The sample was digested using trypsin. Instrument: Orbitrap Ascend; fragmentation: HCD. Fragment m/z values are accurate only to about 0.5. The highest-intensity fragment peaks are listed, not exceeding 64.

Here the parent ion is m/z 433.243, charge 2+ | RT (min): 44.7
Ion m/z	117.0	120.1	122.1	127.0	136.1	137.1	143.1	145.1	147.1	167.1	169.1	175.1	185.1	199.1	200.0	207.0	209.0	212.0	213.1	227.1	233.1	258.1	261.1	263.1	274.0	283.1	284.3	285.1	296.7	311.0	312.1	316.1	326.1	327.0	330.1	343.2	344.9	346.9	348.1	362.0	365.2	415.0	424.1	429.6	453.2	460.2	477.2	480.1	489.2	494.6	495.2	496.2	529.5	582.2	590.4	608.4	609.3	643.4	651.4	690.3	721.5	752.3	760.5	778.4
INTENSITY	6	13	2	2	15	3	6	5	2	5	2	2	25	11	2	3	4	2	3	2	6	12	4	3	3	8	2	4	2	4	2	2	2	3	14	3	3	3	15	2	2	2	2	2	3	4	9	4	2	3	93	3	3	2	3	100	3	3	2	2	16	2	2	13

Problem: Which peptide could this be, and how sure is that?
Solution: SGLIFYR(+10)
P(correct): 99%

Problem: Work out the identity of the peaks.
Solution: [(117.0, "a2"), (120.1, "Imm-F"), (136.1, "Imm-Y"), (145.1, "b2"), (167.1, "y1-H2O"), (185.1, "y1"), (258.1, "b3"), (330.1, "y2-H2O"), (348.1, "y2"), (477.2, "y3-H2O"), (495.2, "y3"), (496.2, "y3 iso1"), (608.4, "y4"), (609.3, "y4 iso1"), (721.5, "y5"), (778.4, "y6")]